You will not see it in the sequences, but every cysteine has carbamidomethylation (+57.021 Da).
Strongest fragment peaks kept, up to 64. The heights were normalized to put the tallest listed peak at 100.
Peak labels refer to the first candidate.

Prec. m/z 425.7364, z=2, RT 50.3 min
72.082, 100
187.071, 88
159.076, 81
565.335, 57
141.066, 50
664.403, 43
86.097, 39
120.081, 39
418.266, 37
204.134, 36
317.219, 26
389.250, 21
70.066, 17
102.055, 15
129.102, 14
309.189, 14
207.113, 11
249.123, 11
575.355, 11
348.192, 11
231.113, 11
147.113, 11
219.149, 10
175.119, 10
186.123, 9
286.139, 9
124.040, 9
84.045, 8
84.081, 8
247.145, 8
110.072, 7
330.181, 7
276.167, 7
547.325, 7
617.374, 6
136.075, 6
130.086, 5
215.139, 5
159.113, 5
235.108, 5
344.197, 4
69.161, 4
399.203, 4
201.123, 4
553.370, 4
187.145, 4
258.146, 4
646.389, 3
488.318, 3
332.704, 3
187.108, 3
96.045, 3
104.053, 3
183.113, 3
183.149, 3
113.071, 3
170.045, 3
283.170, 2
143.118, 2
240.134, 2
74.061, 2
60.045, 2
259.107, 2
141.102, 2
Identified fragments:
y1 147.113
y2 204.134
y3 317.219
y4 418.266
y5 565.335
y5²⁺ 283.170
y6 664.403
y6²⁺ 332.704
b2 187.071
b3 286.139
y1-H2O 129.102
y1-NH3 130.086
y2-H2O 186.123
y2-NH3 187.108
y4-NH3²⁺ 201.123
y5-H2O 547.325
y6-H2O 646.389
a2 159.076
a3 258.146
int TL-CO 187.145
int TL 215.139
int VF-CO 219.149
int FT-H2O 231.113
int VF 247.145
int FT 249.123
int VFT-H2O 330.181
int VFT 348.192
immonium V 72.082
immonium T 74.061
immonium E-H2O 84.045
immonium K-NH3 84.081
immonium L/I 86.097
immonium E 102.055
immonium F 120.081
Best match: GEVFTLGK
Reliability: 0.99
Could also be: -
Theoretical neutral mass: 849.4596 Da
Intensity explained: 76%
Bond coverage: 6 of 7
Order taken from the database: G1-E2

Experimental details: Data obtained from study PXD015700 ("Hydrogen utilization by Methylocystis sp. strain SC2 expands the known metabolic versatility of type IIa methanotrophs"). The sample analysed here came from Methylocystis hydrogenophila. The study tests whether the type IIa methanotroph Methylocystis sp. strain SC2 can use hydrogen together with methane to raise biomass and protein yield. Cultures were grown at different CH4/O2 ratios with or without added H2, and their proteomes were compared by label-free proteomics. Sample details: strain: SC2; material: cells. The proteins underwent trypsin digestion. What were the spectra measured on? Q Exactive.